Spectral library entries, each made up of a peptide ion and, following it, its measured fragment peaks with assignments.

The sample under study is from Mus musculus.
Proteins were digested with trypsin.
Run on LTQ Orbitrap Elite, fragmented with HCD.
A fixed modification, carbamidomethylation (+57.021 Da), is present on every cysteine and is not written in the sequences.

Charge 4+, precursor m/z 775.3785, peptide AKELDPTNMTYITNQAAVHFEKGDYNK
[120.081, 16] "imm(F)"
[129.103, 78] "y1-H2O"
[136.076, 74] "imm(Y)"
[147.113, 17] "y1"
[175.119, 14]
[178.280, 37]
[178.299, 13]
[199.181, 24]
[200.140, 21] "b2"
[219.114, 24]
[227.176, 14]
[237.125, 18]
[242.150, 17] "AAV internal"
[249.161, 16]
[261.157, 21] "y2"
[348.158, 19]
[424.222, 23] "y3"
[523.303, 75]
[542.266, 20] "b10-H2O++"
[557.298, 39] "b5"
[596.276, 19] "y5"
[628.346, 27]
[651.363, 36]
[653.320, 31]
[662.335, 18]
[664.870, 30]
[665.370, 33]
[689.850, 21] "y12++"
[690.341, 19]
[745.368, 16] "y13-NH3++"
[753.882, 15] "y13++"
[754.384, 20] "y13++ M+1"
[755.398, 14] "b7"
[764.442, 27]
[769.352, 19]
[802.387, 17] "y14-NH3++"
[810.902, 59] "y14++"
[819.415, 16]
[830.542, 17]
[848.407, 18]
[852.418, 14] "b8-NH3"
[852.914, 29] "y15-NH3++"
[853.417, 33] "y7"
[861.426, 100] "y15++"
[869.446, 36] "b8"
[909.458, 22] "y16-NH3++"
[917.967, 67] "y16++"
[927.512, 34]
[933.487, 17]
[991.497, 19]
[999.500, 48] "y17++"
[1000.489, 60] "b9"
[1038.549, 18]
[1050.022, 31] "b19++"
[1055.559, 20]
[1083.527, 22] "b10-H2O"
[1101.530, 18] "b10"
[1137.541, 36] "y9"
[1138.559, 16]
[1194.593, 21]
[1236.613, 14] "y10"
[1264.607, 24] "b11"
[1307.641, 24] "y11"
[1378.677, 16] "y12"
Estimated confidence: confident